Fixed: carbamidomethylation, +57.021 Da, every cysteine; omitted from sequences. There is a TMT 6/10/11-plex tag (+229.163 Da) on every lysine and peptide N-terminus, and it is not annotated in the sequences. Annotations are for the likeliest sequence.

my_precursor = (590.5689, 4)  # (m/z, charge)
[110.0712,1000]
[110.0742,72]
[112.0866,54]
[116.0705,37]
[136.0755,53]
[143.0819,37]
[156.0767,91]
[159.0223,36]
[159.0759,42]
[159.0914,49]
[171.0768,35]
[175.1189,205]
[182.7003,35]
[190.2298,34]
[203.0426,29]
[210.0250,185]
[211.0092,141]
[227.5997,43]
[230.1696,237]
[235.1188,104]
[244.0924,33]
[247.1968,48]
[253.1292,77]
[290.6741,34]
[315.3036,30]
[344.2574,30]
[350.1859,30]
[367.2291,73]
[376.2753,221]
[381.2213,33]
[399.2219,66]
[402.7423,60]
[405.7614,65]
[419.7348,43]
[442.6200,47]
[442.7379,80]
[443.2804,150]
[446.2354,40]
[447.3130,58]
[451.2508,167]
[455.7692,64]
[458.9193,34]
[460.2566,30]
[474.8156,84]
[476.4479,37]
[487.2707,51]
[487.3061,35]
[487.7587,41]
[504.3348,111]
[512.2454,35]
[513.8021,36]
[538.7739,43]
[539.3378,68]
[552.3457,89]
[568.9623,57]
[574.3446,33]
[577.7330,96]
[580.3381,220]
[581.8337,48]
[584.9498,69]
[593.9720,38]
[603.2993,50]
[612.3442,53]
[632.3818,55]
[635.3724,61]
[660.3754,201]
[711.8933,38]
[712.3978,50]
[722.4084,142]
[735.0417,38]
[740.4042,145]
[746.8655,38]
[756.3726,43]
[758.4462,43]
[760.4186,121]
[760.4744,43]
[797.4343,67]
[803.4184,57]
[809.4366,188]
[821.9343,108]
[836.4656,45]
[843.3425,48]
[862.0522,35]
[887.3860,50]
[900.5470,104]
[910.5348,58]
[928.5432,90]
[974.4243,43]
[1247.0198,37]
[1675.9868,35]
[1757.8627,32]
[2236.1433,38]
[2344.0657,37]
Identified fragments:
* 376.2753 = y_1 +K
* 474.8156 = y_4++ +KTN
* 612.3442 = y_6++ +CD
* 451.2508 = y_7+++ +Q
* 711.8933 = y_8++ +A
* 740.4042 = y_9++ +G
* 821.9343 = y_10++ +Y
* 593.9720 = y_11+++ +H
* 443.2804 = b_3 +AAA
* 580.3381 = b_4 +H
* 290.6741 = b_4++
* 574.3446 = y_3-NH3
* 552.3457 = a_4
* 110.0712 = Imm-H
* 136.0755 = Imm-Y
* 230.1696 = whole tag
* 712.3978 = y_8++ M+1
Peptide candidates:
* AAAHHYGAQCDKTNK (0.99)
Modifications: only the fixed ones
Molecular formula: C93[13C]12H166N27[15N]3O29S
Explained intensity: 37%
Bonds covered: 9 of 14
Protein's organism: Mus musculus
Residues whose order the peaks leave open: A1-A3, C10-D11, K12-N14

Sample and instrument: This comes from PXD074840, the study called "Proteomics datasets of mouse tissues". The sample is from Mus musculus. Sample conditions: strain: C57BL/6N; sex: male and female mixed in TMT set. The protease here was trypsin. Fragmentation by HCD; spectra measured on Orbitrap Exploris 240.